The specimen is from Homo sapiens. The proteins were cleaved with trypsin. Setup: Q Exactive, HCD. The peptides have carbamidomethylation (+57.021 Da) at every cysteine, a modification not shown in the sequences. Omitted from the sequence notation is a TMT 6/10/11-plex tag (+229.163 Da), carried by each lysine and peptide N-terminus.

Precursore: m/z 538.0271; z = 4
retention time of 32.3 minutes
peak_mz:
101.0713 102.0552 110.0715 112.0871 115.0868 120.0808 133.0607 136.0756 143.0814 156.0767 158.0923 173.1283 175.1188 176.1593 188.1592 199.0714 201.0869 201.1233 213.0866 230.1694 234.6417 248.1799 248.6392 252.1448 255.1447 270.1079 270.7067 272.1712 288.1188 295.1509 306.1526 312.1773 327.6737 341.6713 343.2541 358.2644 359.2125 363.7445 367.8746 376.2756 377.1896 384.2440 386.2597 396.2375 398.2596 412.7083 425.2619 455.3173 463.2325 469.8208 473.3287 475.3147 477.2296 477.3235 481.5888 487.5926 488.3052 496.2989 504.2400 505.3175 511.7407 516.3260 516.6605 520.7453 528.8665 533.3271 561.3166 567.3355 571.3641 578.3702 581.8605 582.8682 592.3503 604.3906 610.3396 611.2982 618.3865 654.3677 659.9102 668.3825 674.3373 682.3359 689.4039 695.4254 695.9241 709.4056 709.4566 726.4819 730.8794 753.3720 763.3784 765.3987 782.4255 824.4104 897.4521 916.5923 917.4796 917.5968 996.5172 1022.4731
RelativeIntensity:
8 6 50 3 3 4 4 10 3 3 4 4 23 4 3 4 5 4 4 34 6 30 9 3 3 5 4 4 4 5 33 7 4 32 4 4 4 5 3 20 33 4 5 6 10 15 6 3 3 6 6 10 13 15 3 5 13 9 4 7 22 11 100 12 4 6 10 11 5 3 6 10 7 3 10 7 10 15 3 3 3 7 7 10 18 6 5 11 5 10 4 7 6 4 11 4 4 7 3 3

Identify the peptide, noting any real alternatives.
1) EHDAAAESLVDQSAALHR: confident

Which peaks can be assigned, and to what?
| m/z | ion |
|---|---|
| 175.1188 | y1 |
| 312.1773 | y2 |
| 425.2619 | y3 |
| 496.2989 | y4 |
| 567.3355 | y5 |
| 654.3677 | y6 |
| 782.4255 | y7 |
| 897.4521 | y8 |
| 996.5172 | y9 |
| 359.2125 | b1 |
| 248.6392 | b2++ |
| 611.2982 | b3 |
| 306.1526 | b3++ |
| 682.3359 | b4 |
| 341.6713 | b4++ |
| 753.3720 | b5 |
| 377.1896 | b5++ |
| 824.4104 | b6 |
| 412.7083 | b6++ |
| 477.2296 | b7++ |
| 520.7453 | b8++ |
| 158.0923 | y1-NH3 |
| 295.1509 | y2-NH3 |
| 765.3987 | y7-NH3 |
| 1022.4731 | b8-H2O |
| 511.7407 | b8-H2O++ |
| 270.1079 | internal AES-H2O |
| 288.1188 | internal AES |
| 101.0713 | immonium Q |
| 102.0552 | immonium E |
| 110.0715 | immonium H |
| 112.0871 | immonium R-NH3 |
| 230.1694 | tag ion |

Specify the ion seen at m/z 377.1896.
Identity of m/z 377.1896: b5++ - the first 5 residues (EHDAA), charge 2+.